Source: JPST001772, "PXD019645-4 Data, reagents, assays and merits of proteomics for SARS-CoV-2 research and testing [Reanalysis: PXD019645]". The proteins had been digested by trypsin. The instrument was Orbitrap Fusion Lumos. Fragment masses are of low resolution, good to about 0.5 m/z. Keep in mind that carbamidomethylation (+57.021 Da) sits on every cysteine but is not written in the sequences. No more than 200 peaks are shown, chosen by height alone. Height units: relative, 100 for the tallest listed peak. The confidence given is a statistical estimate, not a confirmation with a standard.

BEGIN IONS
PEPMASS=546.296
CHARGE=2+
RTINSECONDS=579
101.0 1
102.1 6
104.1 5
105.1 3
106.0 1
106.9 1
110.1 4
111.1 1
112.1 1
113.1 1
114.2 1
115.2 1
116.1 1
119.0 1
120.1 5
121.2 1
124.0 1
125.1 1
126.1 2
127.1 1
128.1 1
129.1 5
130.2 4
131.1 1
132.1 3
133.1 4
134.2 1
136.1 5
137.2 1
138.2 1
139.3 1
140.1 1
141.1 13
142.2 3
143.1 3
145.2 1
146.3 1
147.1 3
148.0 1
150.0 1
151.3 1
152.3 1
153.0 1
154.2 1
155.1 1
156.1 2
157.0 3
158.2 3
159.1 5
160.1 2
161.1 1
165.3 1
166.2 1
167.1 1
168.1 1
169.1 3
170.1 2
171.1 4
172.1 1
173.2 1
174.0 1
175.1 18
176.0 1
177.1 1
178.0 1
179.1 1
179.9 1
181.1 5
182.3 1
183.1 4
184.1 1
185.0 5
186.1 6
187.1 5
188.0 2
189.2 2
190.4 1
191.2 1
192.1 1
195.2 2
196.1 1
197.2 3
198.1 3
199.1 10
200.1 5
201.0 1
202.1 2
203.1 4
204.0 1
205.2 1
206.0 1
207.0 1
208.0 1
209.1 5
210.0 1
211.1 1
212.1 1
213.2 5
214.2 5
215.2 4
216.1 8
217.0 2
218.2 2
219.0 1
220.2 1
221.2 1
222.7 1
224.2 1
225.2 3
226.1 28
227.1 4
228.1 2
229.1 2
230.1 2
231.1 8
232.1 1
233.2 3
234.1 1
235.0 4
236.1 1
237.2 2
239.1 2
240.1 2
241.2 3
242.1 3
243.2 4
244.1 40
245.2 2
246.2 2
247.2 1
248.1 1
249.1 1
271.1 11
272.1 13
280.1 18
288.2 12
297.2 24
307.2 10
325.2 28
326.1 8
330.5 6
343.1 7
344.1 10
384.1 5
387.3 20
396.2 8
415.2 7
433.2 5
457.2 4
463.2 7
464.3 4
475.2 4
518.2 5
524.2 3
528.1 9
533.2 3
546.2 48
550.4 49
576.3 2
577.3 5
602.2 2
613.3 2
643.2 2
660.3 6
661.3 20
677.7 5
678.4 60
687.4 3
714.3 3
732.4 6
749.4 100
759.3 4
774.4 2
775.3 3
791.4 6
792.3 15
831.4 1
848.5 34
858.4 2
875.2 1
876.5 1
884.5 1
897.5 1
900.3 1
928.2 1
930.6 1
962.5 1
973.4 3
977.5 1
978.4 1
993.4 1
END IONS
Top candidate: ENVAQYVLR (0.99)
Neutral mass: 1090.577 Da
Residues the ladder does not order: E1-N2
Labelled peaks:
* 175.1 = y1
* 288.2 = y2
* 387.3 = y3
* 550.4 = y4
* 678.4 = y5
* 749.4 = y6
* 848.5 = y7
* 244.1 = b2
* 343.1 = b3
* 271.1 = y2-NH3
* 661.3 = y5-NH3
* 732.4 = y6-NH3
* 226.1 = b2-H2O
* 325.2 = b3-H2O
* 396.2 = b4-H2O
* 524.2 = b5-H2O
* 687.4 = b6-H2O
* 102.1 = a1
* 216.1 = a2
* 136.1 = Imm-Y